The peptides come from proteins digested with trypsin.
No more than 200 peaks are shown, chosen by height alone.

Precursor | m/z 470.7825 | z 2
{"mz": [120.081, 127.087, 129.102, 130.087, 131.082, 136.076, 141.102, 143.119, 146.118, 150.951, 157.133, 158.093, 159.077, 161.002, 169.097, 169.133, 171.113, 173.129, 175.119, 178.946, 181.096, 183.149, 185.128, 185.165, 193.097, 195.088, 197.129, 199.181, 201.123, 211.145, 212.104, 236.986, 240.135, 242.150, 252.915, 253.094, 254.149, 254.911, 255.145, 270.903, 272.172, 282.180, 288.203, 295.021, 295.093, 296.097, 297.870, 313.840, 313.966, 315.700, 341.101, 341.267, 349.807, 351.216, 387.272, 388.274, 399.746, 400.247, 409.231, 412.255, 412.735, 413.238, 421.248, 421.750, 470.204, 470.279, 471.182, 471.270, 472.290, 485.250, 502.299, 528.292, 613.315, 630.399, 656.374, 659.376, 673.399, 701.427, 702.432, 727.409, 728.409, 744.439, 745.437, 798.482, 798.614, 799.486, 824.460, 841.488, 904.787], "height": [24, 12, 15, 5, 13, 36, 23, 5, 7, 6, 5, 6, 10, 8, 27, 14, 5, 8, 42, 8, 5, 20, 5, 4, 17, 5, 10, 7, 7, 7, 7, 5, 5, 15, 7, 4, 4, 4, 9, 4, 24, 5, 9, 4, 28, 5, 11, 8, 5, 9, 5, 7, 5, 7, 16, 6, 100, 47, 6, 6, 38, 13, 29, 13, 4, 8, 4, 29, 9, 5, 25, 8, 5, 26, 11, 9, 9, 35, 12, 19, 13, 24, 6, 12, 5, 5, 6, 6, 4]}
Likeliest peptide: unassigned
Observed mass: 939.550 Da